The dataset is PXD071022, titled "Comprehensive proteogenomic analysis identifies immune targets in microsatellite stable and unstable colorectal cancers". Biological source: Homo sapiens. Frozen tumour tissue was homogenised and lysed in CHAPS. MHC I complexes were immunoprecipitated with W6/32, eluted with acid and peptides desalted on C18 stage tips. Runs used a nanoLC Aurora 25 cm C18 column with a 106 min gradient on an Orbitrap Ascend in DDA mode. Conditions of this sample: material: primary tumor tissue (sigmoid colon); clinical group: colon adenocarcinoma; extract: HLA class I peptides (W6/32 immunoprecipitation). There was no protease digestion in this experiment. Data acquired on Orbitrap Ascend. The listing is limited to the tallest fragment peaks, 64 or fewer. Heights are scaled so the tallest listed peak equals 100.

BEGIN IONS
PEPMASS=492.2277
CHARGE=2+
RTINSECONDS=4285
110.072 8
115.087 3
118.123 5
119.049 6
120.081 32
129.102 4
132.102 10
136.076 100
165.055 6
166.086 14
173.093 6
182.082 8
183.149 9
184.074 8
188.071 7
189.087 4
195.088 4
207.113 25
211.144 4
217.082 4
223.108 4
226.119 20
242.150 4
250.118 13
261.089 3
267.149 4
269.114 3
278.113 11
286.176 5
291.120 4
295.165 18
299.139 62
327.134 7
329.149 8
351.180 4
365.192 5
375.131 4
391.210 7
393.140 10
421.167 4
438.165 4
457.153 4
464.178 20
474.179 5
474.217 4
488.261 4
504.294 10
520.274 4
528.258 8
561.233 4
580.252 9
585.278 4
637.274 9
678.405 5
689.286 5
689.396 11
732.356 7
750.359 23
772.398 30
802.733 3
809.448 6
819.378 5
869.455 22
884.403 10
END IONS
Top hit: NYDAPQYL - 0.99
Modifications: none; Formula: C45H62N10O15; Monoisotopic mass: 982.4396 Da; Precursor error: +1.3 ppm; Bond coverage: 6 of 7; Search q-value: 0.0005; Neutral mass: 982.441 Da; Residues the ladder does not order: N1-Y2
Fragment annotation:
136.076 → immonium Y
464.178 → b4
295.165 → y2
250.118 → a2
278.113 → b2
393.140 → b3
132.102 → y1
689.286 → b6
520.274 → y4
375.131 → b3-H2O
561.233 → b5
261.089 → b2-NH3